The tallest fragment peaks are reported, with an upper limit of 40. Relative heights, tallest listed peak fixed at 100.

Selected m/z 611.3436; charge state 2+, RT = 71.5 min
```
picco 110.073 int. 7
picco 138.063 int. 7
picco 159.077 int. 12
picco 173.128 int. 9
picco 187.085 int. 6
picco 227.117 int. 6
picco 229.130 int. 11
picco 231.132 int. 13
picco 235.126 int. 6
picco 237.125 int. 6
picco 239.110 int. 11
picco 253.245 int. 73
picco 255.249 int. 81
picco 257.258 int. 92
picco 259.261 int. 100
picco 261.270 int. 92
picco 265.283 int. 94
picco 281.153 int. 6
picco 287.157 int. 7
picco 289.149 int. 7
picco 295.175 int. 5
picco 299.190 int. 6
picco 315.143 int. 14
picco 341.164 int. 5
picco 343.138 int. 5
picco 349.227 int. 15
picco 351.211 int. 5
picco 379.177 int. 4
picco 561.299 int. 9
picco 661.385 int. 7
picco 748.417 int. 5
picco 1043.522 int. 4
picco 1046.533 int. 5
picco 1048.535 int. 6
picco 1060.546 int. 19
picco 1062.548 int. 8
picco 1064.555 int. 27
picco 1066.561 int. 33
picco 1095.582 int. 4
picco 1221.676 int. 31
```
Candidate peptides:
1) [+304.2071]-NLESLGER [90%]
Molecular formula: C45[13C]7H89N13[15N]2O18
Explained intensity: 7%
Bond coverage: 2 of 7
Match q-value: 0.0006
Residues the ladder does not order: N1-E3, L5-R8
Interpreted peaks: {"y5": 561.299, "y5(2+)": 281.153, "b3": 661.385, "b4": 748.417, "parent": 1221.676}

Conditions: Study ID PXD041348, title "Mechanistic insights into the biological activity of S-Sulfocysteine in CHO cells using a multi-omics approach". Sample source (organism): Cricetulus griseus. Recorded for this sample: run type: fraction series; strain: CHO-K1 GS; material: cells; extract: tryptic peptides, high pH reversed-phase fraction; fraction: fraction 2. The proteins underwent trypsin digestion. Recorded on timsTOF Pro.